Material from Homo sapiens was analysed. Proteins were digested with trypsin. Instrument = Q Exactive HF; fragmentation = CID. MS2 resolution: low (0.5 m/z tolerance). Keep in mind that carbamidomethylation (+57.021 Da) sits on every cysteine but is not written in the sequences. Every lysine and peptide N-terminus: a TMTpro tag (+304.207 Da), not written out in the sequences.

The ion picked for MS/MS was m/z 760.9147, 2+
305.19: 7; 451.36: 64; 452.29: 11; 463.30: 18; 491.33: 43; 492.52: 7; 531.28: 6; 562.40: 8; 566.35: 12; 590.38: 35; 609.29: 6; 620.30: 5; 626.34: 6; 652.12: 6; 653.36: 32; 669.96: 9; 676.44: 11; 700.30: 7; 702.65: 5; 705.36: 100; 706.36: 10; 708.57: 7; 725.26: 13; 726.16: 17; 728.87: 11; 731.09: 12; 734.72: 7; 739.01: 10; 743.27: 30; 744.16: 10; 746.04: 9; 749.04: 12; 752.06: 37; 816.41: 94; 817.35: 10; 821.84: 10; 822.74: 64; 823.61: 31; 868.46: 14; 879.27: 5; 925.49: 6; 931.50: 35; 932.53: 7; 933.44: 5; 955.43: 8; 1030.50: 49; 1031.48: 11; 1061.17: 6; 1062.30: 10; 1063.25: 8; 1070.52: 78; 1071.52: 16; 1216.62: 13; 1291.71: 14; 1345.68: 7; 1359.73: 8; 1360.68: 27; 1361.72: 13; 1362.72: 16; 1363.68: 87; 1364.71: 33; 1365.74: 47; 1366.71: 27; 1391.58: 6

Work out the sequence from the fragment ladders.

With a charge of 2+, the precursor at m/z 760.9147 amounts to 1519.815 Da as a neutral molecule.

Here is the y series, read from the C-terminus and starting from water plus a proton (19.018):
y1 451.36: +432.34 = K(+304.21)
y2 566.35: +114.99 = D
y3 653.36: +87.01 = S
y4 816.41: +163.05 = Y
y5 931.50: +115.09 = D
y6 1030.50: +99.00 = V
Subtract the last y ion from the whole peptide (MH+): 490.32 = W with the terminal +304.21

Reading from the N-terminal end, the b series starts at a proton (1.007):
b1 491.33: +490.32 = W with the terminal +304.21
b2 590.38: +99.05 = V
b3 705.36: +114.98 = D
b4 868.46: +163.10 = Y
b5 955.43: +86.97 = S
b6 1070.52: +115.09 = D
Whole peptide (MH+, less water) minus the last b ion: 432.29 = K(+304.21)

We match the spectrum to WVDYSDK, calculated mass 1519.817 Da.

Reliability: high, 99%
Ions assigned: {"451.36": "y1+", "452.29": "y1+ isotope", "463.30": "a1+", "491.33": "b1+", "492.52": "b1+ isotope", "562.40": "a2+", "566.35": "y2+", "590.38": "b2+", "653.36": "y3+", "705.36": "b3+", "706.36": "b3+ isotope", "752.06": "precursor-H2O++", "816.41": "y4+", "817.35": "y4+ isotope", "868.46": "b4+", "931.50": "y5+", "932.53": "y5+ isotope", "955.43": "b5+", "1030.50": "y6+", "1031.48": "y6+ isotope", "1070.52": "b6+", "1071.52": "b6+ isotope"}